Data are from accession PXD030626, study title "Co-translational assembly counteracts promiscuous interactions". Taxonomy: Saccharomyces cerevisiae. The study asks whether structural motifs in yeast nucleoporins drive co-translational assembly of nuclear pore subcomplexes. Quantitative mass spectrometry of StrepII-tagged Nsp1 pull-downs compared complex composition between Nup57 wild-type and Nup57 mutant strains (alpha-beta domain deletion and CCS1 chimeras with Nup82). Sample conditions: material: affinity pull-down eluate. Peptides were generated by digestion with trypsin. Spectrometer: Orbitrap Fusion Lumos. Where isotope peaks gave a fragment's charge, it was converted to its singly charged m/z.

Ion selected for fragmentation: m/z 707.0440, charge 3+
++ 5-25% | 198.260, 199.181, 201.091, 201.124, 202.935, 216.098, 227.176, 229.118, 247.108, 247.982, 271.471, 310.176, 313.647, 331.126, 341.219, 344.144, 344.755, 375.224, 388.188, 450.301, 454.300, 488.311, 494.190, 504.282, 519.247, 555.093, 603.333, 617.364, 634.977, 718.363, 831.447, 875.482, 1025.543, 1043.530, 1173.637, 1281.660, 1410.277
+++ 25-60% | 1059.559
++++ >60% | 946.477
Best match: ILNLYSQDILDLDDLVEK 99%
Chemical formula: C95H155N21O33
Precursor error: +0.3 ppm
Explained intensity: 77%
Cleavages seen: 11 of 17
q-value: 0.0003
Protein: Transcriptional regulatory protein SIN3 (SIN3, P22579)
Organism: Saccharomyces cerevisiae
Measured neutral mass: 2118.110 Da
Residues the ladder does not order: S6-I9, V16-K18
Assignments: 199.18 a2; 201.12 internal DI-CO; 216.10 internal SQ; 227.18 b2; 229.12 internal DI; 331.13 internal SQD; 341.22 b3; 344.14 internal DLD; 375.22 y3; 454.30 b4; 488.31 y4; 494.19 internal YSQD; 504.28 internal LNLY; 603.33 y5; 617.36 b5; 718.36 y6; 831.45 y7; 946.48 y8; 1043.53 b9-NH3; 1059.56 y9; 1173.64 b10